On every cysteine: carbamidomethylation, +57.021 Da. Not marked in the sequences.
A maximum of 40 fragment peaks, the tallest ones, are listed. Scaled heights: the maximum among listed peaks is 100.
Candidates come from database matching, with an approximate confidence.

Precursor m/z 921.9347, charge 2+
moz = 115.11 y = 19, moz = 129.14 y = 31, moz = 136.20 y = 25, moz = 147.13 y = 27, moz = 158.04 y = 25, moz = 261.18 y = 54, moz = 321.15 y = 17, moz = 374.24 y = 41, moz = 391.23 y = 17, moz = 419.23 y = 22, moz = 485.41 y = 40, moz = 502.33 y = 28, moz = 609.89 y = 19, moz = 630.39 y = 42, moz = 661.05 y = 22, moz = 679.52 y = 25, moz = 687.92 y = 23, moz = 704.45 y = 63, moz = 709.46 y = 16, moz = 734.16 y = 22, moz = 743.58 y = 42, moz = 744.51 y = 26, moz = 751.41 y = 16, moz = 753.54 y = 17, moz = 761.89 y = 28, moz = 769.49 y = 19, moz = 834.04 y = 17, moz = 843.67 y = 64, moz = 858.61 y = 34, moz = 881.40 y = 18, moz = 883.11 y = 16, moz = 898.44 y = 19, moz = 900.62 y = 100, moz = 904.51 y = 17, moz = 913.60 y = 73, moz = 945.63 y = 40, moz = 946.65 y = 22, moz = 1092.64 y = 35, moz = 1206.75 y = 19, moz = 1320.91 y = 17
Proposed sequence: (+43.01)-NYDSNNFSDLKQINK (fair)
Neutral mass: 1841.855 Da
Peak labels: 129.14 (y_1-H2O) | 136.20 (imm Y) | 147.13 (y_1) | 158.04 (b_1) | 261.18 (y_2) | 321.15 (b_2) | 374.24 (y_3) | 419.23 (b_3-NH3) | 502.33 (y_4) | 630.39 (y_5) | 661.05 (y_11++) | 704.45 (y_12++) | 734.16 (b_6-NH3) | 743.58 (y_6) | 744.51 (y_6 isotope) | 751.41 (b_6) | 761.89 (y_13++) | 843.67 (y_14++) | 858.61 (y_7) | 881.40 (b_7-NH3) | 898.44 (b_7) | 945.63 (y_8) | 946.65 (y_8 isotope) | 1092.64 (y_9) | 1206.75 (y_10) | 1320.91 (y_11)

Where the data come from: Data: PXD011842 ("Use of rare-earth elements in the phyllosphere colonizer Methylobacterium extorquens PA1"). Sample from Methylorubrum extorquens PA1. The sample: strain: PA1; material: bacterial cells. The peptides result from digestion with trypsin. Acquired on Orbitrap Fusion with HCD. Fragment tolerance: 0.5 m/z.